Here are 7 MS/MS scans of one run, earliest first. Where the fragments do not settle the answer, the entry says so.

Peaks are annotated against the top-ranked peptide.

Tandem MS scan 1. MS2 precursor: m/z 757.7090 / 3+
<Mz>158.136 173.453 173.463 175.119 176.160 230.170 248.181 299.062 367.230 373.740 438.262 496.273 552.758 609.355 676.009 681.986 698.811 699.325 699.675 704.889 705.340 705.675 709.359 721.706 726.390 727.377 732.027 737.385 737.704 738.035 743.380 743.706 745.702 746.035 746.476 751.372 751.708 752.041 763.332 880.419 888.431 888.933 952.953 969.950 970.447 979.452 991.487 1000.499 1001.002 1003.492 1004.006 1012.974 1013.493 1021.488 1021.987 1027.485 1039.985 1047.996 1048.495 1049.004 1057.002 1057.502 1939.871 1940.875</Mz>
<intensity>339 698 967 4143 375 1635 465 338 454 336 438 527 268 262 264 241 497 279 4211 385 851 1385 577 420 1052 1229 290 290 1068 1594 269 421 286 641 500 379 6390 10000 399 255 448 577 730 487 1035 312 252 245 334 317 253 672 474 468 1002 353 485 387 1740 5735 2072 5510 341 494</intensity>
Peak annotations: 752.041 p-NH3^3, 751.708 p-H2O^3, 1049.004 b13^2, 175.119 y1, 230.170 whole tag, 952.953 y13^2, 888.933 y12^2 M+1, 496.273 b2, 746.476 y4, 698.811 b9^2, 367.230 b1, 888.431 y12^2, 438.262 y5^2, 763.332 b10^2, 373.740 y4^2, 609.355 b3, 991.487 b12^2
Possible identities:
  [TMT6plex]-HELQANC[Carbamidomethyl]YEEVK[TMT6plex]DR with a sodium ion in place of a proton (+21.982 Da) (unlocalised), probability 90%
From protein: Cofilin-1 (CFL1, P23528)

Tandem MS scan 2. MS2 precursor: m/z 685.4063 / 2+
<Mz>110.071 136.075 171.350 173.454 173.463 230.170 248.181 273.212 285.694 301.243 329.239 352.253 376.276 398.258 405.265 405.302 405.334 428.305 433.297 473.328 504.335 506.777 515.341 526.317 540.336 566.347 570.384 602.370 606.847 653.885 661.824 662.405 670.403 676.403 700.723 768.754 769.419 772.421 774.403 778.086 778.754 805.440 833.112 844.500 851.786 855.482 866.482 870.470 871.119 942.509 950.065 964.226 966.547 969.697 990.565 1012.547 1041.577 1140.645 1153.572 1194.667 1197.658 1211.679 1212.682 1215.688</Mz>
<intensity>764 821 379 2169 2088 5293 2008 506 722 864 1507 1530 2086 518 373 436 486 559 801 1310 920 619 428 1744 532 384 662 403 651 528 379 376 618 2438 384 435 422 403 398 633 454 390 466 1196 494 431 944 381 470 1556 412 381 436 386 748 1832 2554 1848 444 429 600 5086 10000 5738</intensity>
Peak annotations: 230.170 whole tag, 1041.577 y7, 676.403 p-H2O^2, 376.276 y1, 942.509 y6, 329.239 b1, 866.482 b6, 504.335 y2, 301.243 a1, 428.305 b2, 855.482 y5, 515.341 b3, 602.370 b4
Possible identities:
  [TMT6plex]-VVSSIEQK[TMT6plex] with a sodium ion in place of a proton (+21.982 Da); the site is not settled, probability 90%
From protein: 14-3-3 protein zeta/delta (YWHAZ, P63104)

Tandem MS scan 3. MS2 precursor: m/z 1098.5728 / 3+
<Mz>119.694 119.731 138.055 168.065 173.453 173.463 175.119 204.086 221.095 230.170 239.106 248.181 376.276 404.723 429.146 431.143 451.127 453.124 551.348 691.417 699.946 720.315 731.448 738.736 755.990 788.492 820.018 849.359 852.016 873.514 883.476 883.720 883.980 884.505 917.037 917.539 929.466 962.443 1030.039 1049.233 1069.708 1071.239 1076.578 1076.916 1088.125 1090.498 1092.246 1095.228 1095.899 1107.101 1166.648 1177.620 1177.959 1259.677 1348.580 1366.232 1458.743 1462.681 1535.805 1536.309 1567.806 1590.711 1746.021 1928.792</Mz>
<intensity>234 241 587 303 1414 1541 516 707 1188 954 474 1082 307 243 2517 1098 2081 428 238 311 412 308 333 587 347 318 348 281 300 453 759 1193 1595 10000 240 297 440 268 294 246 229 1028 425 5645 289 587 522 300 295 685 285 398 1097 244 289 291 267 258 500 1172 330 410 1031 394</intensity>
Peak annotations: 230.170 whole tag, 1090.498 y9, 175.119 y1, 1590.711 y13, 731.448 b6^2, 720.315 y6, 917.539 b9^2 M+1, 1348.580 y11, 1166.648 b13^2, 849.359 y7, 962.443 y8, 917.037 b9^2
Possible identities:
  [TMT6plex]-K[TMT6plex]K[TMT6plex]M[Oxidation]QQNIQ[Deamidated]ELEEQLEEEESAR, probability 30%
  [TMT6plex]-K[TMT6plex]K[TMT6plex]M[Oxidation]QQN[Deamidated]IQELEEQLEEEESAR, probability 20%
  [TMT6plex]-K[TMT6plex]K[TMT6plex]M[Oxidation]QQNIQELEEQLEEEESAR with an M+1 precursor, probability 10%
  [TMT6plex]-K[TMT6plex]K[TMT6plex]M[Oxidation]Q[Deamidated]QNIQELEEQLEEEESAR, probability 10%
  none of these, probability 30%

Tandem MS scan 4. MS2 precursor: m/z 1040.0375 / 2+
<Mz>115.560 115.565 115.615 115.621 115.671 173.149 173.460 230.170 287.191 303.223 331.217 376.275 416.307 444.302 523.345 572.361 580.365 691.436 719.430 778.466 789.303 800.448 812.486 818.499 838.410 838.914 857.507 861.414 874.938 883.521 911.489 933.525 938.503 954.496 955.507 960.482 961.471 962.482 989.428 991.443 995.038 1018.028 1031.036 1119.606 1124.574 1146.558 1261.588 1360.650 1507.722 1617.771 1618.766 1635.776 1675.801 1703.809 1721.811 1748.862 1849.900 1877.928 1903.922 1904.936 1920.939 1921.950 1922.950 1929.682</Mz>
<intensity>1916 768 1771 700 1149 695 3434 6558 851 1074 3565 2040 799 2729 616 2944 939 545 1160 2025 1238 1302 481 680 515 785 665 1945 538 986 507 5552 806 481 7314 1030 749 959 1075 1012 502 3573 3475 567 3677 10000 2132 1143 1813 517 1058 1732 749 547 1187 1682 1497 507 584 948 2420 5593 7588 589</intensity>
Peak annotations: 955.507 b6, 230.170 whole tag, 1124.574 y7, 331.217 b1, 1031.036 p-H2O^2, 572.361 b3, 444.302 b2, 1261.588 y8, 376.275 y1, 778.466 y5, 1507.722 y10, 1635.776 y11, 1748.862 y12, 719.430 b4, 1360.650 y9, 303.223 a1, 1618.766 y11-NH3, 580.365 y3, 938.503 y6, 416.307 a2, 818.499 b5, 523.345 y2, 1703.809 b12, 691.436 a4, 874.938 y12^2, 1617.771 y11-H2O
Possible identities:
  [TMT6plex]-TIQFVDWC[Carbamidomethyl]PTGFK[TMT6plex], carrying a sodium ion in place of a proton (+21.982 Da) at an undetermined site, probability 90%

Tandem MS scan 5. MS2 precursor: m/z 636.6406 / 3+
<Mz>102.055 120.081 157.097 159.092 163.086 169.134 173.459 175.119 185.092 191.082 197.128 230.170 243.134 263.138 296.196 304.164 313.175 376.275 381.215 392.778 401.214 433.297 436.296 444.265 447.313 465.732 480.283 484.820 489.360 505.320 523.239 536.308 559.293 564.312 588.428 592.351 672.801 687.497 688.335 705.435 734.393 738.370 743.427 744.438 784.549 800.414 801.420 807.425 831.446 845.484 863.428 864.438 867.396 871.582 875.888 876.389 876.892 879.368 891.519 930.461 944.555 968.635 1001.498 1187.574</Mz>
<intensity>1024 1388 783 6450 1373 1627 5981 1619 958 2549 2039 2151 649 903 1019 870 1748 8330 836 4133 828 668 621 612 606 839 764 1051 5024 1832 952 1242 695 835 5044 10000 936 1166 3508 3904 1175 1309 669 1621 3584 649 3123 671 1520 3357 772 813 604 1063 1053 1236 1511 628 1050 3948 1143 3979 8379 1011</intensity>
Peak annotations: none
Possible identities: unidentified

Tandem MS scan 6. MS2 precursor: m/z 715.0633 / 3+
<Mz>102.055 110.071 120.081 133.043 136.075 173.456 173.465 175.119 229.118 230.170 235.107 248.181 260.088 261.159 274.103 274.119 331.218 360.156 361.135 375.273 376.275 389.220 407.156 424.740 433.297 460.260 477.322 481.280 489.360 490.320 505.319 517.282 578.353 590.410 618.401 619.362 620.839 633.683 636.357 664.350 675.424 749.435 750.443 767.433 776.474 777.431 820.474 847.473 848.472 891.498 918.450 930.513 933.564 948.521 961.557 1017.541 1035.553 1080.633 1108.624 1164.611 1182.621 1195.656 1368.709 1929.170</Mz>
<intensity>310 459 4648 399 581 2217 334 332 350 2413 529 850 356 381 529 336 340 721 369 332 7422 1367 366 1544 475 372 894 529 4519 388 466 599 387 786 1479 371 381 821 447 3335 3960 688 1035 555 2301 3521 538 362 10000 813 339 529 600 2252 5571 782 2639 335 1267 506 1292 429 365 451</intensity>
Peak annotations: 848.472 b6, 376.275 y1, 961.557 b7, 120.081 imm(F), 489.360 y2, 675.424 y4, 777.431 b5, 664.350 b4, 1035.553 y8, 230.170 whole tag, 776.474 y5, 948.521 y7, 618.401 y3, 389.220 internal-GFLA, 1182.621 y9, 1108.624 b8, 891.498 y6, 1017.541 y8-H2O, 749.435 a5, 933.564 a7, 517.282 b3, 820.474 a6, 235.107 internal-FS, 274.103 internal-GDT, 930.513 y7-H2O, 1164.611 y9-H2O, 636.357 a4, 1195.656 b9, 261.159 internal-FL, 460.260 b2, 361.135 internal-SGDT, 407.156 internal-FSGD, 260.088 internal-SGD, 331.218 b1, 1080.633 a8, 102.055 imm(E)
Possible identities:
  [TMT6plex]-TQ[Deamidated]GFLALFSGDTGEIK[TMT6plex], probability 99%
Molecular formula: C92[13C]8H157N19[15N]2O30
From protein: RuvB-like 2 (RUVBL2, Q9Y230)

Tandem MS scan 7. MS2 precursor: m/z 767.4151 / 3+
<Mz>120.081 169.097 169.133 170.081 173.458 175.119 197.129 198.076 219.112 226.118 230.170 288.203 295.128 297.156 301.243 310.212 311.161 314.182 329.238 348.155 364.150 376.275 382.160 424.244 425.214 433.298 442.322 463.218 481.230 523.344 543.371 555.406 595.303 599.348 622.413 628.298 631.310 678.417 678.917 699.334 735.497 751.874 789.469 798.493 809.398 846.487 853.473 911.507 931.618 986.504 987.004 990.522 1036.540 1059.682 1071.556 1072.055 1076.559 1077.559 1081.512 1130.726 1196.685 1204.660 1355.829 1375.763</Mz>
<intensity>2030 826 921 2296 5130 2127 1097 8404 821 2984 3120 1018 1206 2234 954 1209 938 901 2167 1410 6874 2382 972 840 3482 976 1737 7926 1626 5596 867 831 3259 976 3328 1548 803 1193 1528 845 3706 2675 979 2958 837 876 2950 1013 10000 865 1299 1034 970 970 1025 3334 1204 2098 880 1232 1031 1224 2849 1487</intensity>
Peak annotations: none
Possible identities: no peptide assigned

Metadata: Sample origin: Homo sapiens. Proteins were digested with trypsin. Instrument: Orbitrap Fusion, HCD.